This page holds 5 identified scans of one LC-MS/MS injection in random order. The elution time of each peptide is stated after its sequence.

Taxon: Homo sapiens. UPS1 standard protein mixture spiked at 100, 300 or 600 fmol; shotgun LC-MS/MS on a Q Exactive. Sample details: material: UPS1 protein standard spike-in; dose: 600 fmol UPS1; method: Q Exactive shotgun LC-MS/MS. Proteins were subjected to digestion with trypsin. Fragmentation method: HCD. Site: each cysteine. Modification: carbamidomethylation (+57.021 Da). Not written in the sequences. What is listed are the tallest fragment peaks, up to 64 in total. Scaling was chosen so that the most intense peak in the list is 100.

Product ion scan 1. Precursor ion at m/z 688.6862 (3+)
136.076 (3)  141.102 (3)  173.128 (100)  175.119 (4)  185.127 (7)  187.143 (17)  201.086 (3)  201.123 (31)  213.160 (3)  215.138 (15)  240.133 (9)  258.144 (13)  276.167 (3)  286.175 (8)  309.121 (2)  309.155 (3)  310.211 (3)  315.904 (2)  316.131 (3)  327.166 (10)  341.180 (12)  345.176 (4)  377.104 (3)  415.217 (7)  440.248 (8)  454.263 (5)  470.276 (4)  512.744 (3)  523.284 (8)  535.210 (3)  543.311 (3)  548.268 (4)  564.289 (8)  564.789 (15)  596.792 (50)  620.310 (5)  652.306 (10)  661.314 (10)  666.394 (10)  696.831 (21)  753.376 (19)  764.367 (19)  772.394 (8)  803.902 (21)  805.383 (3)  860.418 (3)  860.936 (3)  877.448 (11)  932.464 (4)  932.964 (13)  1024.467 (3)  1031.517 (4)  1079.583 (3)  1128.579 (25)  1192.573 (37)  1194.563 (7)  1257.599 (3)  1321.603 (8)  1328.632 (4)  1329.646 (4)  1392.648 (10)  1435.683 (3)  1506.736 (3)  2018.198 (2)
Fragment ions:
173.128: a2
175.119: y1
185.127: internal IA
187.143: internal LT-CO
201.086: internal AE
201.123: b2
215.138: internal LT
240.133: b3-H2O
258.144: b3
276.167: y2
286.175: internal TIA
316.131: internal PAM[Oxidation]
327.166: b4-H2O
345.176: b4
415.217: internal TIAE
440.248: b5-H2O
512.744: y8++
548.268: y9++
564.289: y4
564.789: y10-CH4SO++
596.792: y10++
652.306: y11-H2O++
661.314: y11++
696.831: y12++
753.376: y13++
764.367: y6
803.902: y14++
860.418: y7-NH3
877.448: y7
932.464: y17++
1128.579: y10-CH4SO
1192.573: y10
1321.603: y11
1392.648: y12
Likeliest peptide: SLGSLTIAEPAM[Oxidation]IAECKTR
Est. probability: 99%
Retention time: 91.6 min

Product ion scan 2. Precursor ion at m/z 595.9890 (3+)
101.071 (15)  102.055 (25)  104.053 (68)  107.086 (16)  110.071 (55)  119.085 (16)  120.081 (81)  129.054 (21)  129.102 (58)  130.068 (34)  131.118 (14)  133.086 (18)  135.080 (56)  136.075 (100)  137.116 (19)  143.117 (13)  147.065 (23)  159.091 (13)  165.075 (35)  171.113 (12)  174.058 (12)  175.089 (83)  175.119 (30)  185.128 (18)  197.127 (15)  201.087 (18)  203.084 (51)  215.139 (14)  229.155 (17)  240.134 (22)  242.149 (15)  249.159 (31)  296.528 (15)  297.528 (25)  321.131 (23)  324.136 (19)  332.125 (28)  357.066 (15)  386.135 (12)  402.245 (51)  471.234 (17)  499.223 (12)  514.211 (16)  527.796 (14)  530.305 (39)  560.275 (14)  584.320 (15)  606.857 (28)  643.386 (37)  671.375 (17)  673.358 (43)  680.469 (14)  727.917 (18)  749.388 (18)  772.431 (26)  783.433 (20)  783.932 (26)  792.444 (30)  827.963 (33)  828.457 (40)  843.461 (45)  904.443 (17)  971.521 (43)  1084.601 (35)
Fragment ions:
101.071: Q immonium
102.055: E immonium
104.053: M immonium
175.089: a2
175.119: y1
203.084: b2
332.125: b3
402.245: y4
530.305: y5
606.857: y11++
643.386: y6
671.375: y12++
727.917: y13++
772.431: y7
783.433: y14-H2O++
783.932: y14-NH3++
792.444: y14++
827.963: y15++
843.461: y8
971.521: y9
1084.601: y10
Likeliest peptide: MAELEKLQAELQGAVR
Est. probability: 99%
Retention time: 121.5 min

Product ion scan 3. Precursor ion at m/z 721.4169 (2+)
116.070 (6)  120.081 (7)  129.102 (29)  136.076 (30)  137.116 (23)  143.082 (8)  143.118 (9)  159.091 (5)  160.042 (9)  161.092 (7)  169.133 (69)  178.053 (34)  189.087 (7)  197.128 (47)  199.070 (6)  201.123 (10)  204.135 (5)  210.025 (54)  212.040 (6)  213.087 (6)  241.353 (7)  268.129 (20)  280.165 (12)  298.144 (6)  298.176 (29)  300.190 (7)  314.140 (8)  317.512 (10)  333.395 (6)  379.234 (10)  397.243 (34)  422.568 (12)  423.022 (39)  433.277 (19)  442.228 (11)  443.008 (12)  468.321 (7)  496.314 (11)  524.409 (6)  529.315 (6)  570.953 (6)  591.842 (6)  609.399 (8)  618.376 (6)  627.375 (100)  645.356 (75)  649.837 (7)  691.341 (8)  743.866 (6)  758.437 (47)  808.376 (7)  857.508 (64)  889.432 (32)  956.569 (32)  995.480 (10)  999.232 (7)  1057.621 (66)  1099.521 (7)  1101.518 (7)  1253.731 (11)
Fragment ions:
129.102: y1-H2O
161.092: a2
169.133: internal PV-CO
189.087: b2
197.128: internal PV
201.123: internal VT
204.135: y2
213.087: internal PD
268.129: b3-H2O
280.165: internal TPV-H2O
298.176: internal TPV
300.190: internal VTV
397.243: internal PVTV
433.277: y4
442.228: internal PDTK
496.314: internal PVTVV
529.315: y10++
609.399: internal PVTVVL
618.376: y12-H2O++
627.375: y12++
645.356: y6
758.437: y7
857.508: y8
956.569: y9
1057.621: y10
1253.731: y12
Likeliest peptide: STPVTVVLPDTKGK
Est. probability: 99%
Retention time: 61.0 min

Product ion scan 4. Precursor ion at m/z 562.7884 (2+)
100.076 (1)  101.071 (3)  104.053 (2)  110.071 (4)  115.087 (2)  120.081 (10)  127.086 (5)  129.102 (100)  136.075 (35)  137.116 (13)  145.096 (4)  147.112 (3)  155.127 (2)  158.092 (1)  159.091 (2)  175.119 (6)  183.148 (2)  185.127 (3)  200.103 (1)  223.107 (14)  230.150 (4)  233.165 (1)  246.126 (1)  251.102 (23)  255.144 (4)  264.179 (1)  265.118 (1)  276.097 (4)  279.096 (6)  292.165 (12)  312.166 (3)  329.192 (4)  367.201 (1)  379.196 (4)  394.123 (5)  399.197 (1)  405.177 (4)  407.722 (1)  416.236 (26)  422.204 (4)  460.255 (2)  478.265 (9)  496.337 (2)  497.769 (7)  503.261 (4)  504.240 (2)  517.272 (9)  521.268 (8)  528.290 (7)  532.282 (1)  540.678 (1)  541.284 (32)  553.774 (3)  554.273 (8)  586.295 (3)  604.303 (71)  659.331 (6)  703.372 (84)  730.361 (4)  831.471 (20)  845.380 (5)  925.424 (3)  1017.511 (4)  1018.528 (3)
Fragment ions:
136.075: Y immonium
158.092: y1-NH3
175.119: y1
255.144: y2-NH3
276.097: b2-H2O
292.165: internal YK
312.166: y3-NH3
329.192: y3
399.197: y4-NH3
405.177: b3-NH3
407.722: y8-NH3++
416.236: y8++
422.204: b3
478.265: internal YKVS
497.769: y9++
503.261: b4-H2O
504.240: b4-NH3
517.272: y5
521.268: b4
554.273: prec-NH3++
586.295: y6-H2O
604.303: y6
703.372: y7
831.471: y8
Likeliest peptide: [Carbamyl]-SYKVSTSGPR
Est. probability: 99%
Retention time: 28.1 min

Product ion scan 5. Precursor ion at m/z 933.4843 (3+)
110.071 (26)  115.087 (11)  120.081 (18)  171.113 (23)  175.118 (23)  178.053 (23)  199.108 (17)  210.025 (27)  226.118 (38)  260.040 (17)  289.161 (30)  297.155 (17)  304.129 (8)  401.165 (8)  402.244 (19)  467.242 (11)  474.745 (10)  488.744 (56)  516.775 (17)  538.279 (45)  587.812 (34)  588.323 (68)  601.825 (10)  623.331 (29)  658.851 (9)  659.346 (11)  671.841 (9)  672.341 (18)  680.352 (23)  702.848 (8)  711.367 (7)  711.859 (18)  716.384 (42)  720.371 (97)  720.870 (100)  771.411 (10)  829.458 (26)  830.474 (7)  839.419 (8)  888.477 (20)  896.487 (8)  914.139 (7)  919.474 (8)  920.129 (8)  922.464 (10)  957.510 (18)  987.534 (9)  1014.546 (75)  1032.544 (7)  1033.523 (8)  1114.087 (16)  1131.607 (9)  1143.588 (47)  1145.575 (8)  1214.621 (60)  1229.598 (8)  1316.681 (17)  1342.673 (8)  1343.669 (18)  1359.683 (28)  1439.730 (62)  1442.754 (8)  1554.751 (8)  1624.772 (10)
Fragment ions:
110.071: H immonium
171.113: internal VA
175.118: y1
226.118: internal PQ
289.161: y2
297.155: internal PQA
402.244: y3
488.744: b9++
538.279: b10++
587.812: b11++
588.323: y4
623.331: b12++
671.841: y11++
680.352: b13++
711.367: y12-H2O++
711.859: y12-NH3++
716.384: y5
720.371: y12++
720.870: y12++ isotope
829.458: y6
839.419: b8
1014.546: y8
1033.523: b20-NH3++
1114.087: y20++
1143.588: y9
1214.621: y10
1342.673: y11
1359.683: b13
1439.730: y12
Likeliest peptide: [Carbamyl]-TPSDKPVAHVVANPQAEGQLQWLNR
Est. probability: 95%
Retention time: 105.0 min